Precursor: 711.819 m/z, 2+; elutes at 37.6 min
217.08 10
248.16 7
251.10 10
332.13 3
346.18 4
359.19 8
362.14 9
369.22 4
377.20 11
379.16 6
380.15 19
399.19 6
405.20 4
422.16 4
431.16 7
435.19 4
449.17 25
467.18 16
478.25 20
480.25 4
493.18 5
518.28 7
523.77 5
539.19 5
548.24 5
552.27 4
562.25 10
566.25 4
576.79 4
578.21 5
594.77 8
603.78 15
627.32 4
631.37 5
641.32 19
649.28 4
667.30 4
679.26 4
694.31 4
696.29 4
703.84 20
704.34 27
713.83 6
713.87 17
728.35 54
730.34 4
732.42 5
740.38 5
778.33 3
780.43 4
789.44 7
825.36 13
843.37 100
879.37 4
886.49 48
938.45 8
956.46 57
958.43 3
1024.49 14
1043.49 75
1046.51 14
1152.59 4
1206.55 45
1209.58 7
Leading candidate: SEYSLDSYTETK
Estimated probability: 99%
Close rivals: nothing close
Modified residues: none | Formula: C61H91N13O26 | Bond coverage: 9 of 11 | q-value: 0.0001
Marked peaks: 248.16 (y(2)), 377.20 (y(3)), 478.25 (y(4)), 641.32 (y(5)), 728.35 (y(6)), 843.37 (y(7)), 956.46 (y(8)), 1043.49 (y(9)), 1206.55 (y(10)), 603.78 (y(10) 2+), 217.08 (b(2)), 380.15 (b(3)), 467.18 (b(4)), 359.19 (y(3)-H2O), 825.36 (y(7)-H2O), 938.45 (y(8)-H2O), 594.77 (y(10)-H2O 2+), 362.14 (b(3)-H2O), 449.17 (b(4)-H2O), 562.25 (b(5)-H2O), 251.10 (internal YS)

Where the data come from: The sample under study is from Adineta vaga. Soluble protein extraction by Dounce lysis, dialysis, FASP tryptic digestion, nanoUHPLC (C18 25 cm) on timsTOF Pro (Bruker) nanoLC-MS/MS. Digestion enzyme: trypsin. The mass spectrometer used for acquisition was timsTOF Pro.